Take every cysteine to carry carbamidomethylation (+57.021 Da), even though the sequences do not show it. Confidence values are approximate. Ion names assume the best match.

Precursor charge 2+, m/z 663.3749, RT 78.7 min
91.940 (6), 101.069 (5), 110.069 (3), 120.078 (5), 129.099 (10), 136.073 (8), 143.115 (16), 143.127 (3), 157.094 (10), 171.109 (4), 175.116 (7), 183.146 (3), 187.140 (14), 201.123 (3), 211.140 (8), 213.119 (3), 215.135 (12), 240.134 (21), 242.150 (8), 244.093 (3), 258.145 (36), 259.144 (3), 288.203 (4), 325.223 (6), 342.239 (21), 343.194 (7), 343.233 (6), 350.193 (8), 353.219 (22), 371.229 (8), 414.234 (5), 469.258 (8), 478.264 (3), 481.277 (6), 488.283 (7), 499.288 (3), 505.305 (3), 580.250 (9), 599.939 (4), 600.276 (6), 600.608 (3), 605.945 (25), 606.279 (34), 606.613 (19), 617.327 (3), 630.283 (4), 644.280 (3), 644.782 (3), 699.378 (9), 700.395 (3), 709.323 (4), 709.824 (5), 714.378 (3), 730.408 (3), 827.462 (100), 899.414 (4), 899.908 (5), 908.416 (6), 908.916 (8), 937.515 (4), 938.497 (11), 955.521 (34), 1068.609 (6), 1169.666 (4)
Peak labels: 201.12 (VT internal); 240.13 (b3-H2O); 242.15 (IQ internal); 258.15 (b3); 288.20 (y2); 343.23 (a4); 353.22 (b4-H2O); 371.23 (b4); 414.23 (y7 2+); 469.26 (y8-H2O 2+); 478.26 (y8 2+); 481.28 (b5-H2O); 488.28 (y4); 499.29 (b5); 617.33 (y5); 730.41 (y6); 827.46 (y7); 937.52 (y8-H2O); 938.50 (y8-NH3); 955.52 (y8); 1068.61 (y9)
Putative peptide: GVTIQPLEAERI 99%
Mods: none
Chemical formula: C58H100N16O19
Calculated mass: 1324.7351 Da
Mass error: +0.1 ppm
Matched intensity: 48%
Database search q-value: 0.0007
Species: Pristionchus pacificus
Neutral mass: 1324.735 Da

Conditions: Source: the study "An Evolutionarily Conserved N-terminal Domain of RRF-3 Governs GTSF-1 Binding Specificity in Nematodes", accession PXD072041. The study's record names Caenorhabditis briggsae and Pristionchus pacificus. Conditions of this sample: material: whole animals (gravid adults); genotype: wild type; treatment: IgG control (rabbit IgG); time: adult; extract: immunoprecipitation. The protease here was trypsin. Instrument: Q Exactive Plus (fragmentation by HCD).